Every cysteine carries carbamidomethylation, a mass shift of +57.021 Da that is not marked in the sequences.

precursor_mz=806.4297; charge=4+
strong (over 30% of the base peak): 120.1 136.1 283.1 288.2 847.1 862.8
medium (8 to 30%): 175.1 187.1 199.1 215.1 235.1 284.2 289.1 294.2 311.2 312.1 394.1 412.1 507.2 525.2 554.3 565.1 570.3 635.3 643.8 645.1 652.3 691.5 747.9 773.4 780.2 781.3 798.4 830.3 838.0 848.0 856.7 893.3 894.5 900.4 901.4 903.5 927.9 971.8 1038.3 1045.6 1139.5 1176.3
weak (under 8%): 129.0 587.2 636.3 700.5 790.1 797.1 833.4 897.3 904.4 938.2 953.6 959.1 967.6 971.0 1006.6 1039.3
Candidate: FYTLIPHNFGVQLPTLIETHQQIEDLR - 99%
Modified residues: none; Chemical formula: C149H228N38O42; Calculated mass: 3221.6873 Da; Matched intensity: 64%; Backbone bonds with an ion: 17 of 26; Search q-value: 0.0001; Stretches of unproven order: F1-Y2, N8-F9, G10-V11, L16-E18, H20-Q21, Q22-D25
Ion assignments: 120.1: immonium F, 136.1: immonium Y, 175.1: y1, 283.1: a2, 288.2: y2, 311.2: b2, 394.1: b3-H2O, 412.1: b3, 507.2: b4-H2O, 525.2: b4, 565.1: y14 3+, 570.3: y9 2+, 691.5: y11 2+ or y18-H2O 3+, 747.9: y12 2+, 773.4: y6, 798.4: y13 2+, 830.3: y21 3+, 838.0: y14-H2O 2+, 847.1: y14 2+, 862.8: y22 3+, 900.4: y23 3+, 903.5: y15 2+, 967.6: y16 2+, 971.8: y25 3+, 1038.3: y8, 1039.3: y8 iso1, 1045.6: y18 2+, 1139.5: y9, 1176.3: y20 2+

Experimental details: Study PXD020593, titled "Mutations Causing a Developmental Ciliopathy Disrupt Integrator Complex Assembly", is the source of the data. The study's record names Drosophila melanogaster and Homo sapiens. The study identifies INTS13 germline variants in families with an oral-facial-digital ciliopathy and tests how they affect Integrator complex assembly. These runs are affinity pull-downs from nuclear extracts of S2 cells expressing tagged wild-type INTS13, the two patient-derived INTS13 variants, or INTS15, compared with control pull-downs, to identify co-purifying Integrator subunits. The peptides result from digestion with trypsin. Recorded on Orbitrap Fusion. Fragment tolerance: 0.5 m/z.